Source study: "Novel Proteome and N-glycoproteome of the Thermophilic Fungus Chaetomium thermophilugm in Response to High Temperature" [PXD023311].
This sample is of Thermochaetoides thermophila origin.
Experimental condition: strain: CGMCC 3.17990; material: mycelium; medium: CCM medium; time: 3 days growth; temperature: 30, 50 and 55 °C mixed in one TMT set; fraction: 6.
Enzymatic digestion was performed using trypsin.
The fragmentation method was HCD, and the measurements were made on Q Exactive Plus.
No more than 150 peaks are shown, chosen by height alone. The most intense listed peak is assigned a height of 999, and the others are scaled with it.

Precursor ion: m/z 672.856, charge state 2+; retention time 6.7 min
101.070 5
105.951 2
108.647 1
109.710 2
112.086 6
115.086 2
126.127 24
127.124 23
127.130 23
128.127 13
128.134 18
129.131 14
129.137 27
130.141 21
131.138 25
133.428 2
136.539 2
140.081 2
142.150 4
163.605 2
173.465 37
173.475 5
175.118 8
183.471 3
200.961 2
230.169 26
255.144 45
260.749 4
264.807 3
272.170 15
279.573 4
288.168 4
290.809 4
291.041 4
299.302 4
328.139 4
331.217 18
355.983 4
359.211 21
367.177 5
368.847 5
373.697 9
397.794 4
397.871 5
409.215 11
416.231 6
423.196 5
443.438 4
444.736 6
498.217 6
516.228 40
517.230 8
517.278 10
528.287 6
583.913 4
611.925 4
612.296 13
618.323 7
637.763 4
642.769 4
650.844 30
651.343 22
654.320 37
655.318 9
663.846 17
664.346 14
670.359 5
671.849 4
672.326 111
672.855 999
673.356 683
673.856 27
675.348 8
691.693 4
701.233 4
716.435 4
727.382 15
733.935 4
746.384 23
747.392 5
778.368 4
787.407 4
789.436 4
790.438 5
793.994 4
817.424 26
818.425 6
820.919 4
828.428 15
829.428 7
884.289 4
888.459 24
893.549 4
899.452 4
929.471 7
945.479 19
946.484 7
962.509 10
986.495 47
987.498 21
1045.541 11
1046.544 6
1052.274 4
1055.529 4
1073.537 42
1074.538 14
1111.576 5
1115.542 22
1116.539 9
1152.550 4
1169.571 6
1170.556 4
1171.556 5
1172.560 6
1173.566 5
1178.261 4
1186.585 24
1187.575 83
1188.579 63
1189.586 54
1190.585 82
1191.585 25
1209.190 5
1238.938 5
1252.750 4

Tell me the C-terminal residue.
Arginine [R].

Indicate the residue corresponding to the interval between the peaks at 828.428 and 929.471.
The interval measures 101.043 and matches threonine (T), residue mass 101.048.

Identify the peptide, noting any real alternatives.
(+229.16)-EGTTGAAAGQPR
Certainty: 0.99
Alternative assignments: nothing close

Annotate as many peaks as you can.
- parent^2, 672.855
- parent^2+i, 673.356
- y11, 986.495
- y2-17, 255.144
- b10, 1073.537
- reporter, 129.137
- parent^2+2i, 673.856
- intact tag, 230.169
- b7, 817.424
- reporter, 131.138
- reporter, 126.127
- b8, 888.459
- reporter, 127.130
- reporter, 127.124
- b6, 746.384
- reporter, 130.141
- y11+i, 987.498
- b1, 359.211
- b9, 945.479
- a1, 331.217
- reporter, 128.134
- parent-18^2, 663.846
- y2, 272.170
- y8, 727.382
- y9, 828.428
- b10+i, 1074.538
- parent-18^2+i, 664.346
- reporter, 129.131
- reporter, 128.127
- a10, 1045.541
- b3, 517.278
- b5, 675.348
- y1, 175.118
- y9+i, 829.428
- b4, 618.323
- b9+i, 946.484
- y10, 929.471
- y5, 528.287
- b7+i, 818.425
- a10+i, 1046.544
- b2, 416.231
- imm. R-17, 112.086
- y7, 670.359
- b6+i, 747.392
- imm. Q, 101.070
- b10-18, 1055.529

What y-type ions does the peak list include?
y1, y2, y5, y7, y8, y9, y10 and y11.

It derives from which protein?
Conserved oligomeric Golgi complex subunit 4 (CTHT_0056620, G0SCB4, Chaetomium thermophilum), residues 241 to 252.